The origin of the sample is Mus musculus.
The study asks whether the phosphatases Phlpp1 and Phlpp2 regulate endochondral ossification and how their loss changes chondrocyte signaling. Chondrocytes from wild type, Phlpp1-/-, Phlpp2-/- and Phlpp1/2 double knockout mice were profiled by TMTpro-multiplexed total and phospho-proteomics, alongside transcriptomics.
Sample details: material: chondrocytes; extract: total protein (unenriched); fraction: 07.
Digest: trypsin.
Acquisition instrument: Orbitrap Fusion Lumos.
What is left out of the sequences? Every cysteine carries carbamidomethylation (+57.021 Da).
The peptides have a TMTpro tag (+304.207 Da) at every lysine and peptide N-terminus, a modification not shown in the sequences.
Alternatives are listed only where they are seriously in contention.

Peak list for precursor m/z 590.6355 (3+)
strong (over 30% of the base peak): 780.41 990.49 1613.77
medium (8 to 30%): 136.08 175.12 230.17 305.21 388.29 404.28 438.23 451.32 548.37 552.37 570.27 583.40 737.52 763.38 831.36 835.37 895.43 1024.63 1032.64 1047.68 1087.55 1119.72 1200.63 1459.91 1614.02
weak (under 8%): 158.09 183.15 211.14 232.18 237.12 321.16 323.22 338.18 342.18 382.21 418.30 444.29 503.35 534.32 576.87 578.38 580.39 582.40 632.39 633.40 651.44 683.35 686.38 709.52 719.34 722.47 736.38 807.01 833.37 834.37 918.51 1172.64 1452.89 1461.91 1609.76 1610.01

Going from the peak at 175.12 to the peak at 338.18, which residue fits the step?
The two peaks differ by 163.06; this matches tyrosine (Y), residue mass 163.06.

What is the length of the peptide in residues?
Residue count: 12.

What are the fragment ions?
y1 +R = 175.12 | y2 +Y = 338.18 | y4 +MT = 570.27 | y5 +L = 683.35 | y5(2+) = 342.18 | y6 +P = 780.41 | y7 +D = 895.43 | b5(2+) = 438.23 | b6 +D = 990.49 | b7 +P = 1087.55 | b8 +L = 1200.63 | y1-NH3 = 158.09 | y2-NH3 = 321.16 | y6-NH3 = 763.38 | b3-NH3 = 686.38 | a8 = 1172.64 | immonium Y = 136.08 | intact tag = 305.21

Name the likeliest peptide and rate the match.
RQNGDDPLMTYR
Posterior probability: 99%

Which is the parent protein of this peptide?
Prelamin-A/C (Lmna, P48678), residues 471 to 482.

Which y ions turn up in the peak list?
y1, y2, y4, y5, y6 and y7.

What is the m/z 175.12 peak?
m/z 175.12 corresponds to y1, i.e. the last residue (R), charge 1+.